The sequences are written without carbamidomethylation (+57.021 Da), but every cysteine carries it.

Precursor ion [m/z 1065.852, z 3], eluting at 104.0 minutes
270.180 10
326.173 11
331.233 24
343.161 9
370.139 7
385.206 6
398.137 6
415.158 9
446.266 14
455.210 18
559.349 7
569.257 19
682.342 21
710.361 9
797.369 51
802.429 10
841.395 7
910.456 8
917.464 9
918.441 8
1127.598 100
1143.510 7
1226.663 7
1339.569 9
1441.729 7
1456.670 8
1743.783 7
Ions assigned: {"270.180": "b3+", "326.173": "internal PLD", "331.233": "y3+", "343.161": "internal NID", "385.206": "b4+", "446.266": "y4+", "455.210": "internal PLDE", "559.349": "y5+", "569.257": "internal PLDEN", "682.342": "internal PLDENI", "710.361": "b8+", "802.429": "y7+", "917.464": "y8+", "1127.598": "y10+", "1226.663": "y11+", "1441.729": "y14+"}
Sequence: VVADGGNPIFQSHMWDGSAVPLDENIDIAK - 0.90
Modifications: none | Molecular formula: C141H215N37O46S | Theoretical neutral mass: 3194.5343 Da | Share of listed intensity explained: 69% | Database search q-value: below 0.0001 | Stretches of unproven order: V1-A3, G5-P8, I9-D16, G17-A19, P21-L22, E24-N25, I28-K30

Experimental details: The sample was taken from Microbacterium sp. LEw-1055. Recorded for this sample: strain: Viu22. Digestion was done with trypsin. For these measurements the instrument was Q Exactive HF.